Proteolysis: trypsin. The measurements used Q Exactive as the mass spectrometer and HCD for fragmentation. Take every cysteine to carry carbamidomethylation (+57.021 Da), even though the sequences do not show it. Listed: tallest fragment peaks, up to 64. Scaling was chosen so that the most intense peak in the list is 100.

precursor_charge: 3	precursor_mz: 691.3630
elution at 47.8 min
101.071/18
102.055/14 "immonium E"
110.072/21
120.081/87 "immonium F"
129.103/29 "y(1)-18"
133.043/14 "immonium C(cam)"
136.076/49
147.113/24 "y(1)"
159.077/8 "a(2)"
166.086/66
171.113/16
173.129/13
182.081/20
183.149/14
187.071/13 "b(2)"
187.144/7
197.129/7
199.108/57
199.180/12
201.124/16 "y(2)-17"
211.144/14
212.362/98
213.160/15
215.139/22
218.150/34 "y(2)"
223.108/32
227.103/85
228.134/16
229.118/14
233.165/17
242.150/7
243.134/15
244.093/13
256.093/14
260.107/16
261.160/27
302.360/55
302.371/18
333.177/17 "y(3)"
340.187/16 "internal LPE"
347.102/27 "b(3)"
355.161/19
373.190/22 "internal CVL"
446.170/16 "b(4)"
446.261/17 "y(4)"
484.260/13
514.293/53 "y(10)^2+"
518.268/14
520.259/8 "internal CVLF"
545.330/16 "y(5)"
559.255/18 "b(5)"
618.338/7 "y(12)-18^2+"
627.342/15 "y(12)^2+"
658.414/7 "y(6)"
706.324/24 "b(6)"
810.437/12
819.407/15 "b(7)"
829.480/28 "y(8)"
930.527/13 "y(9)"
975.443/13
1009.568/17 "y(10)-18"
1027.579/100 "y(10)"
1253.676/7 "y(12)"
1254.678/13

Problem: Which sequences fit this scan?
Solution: ADCVLFLPEPTGNIVIDAK
Assignment confidence: very strong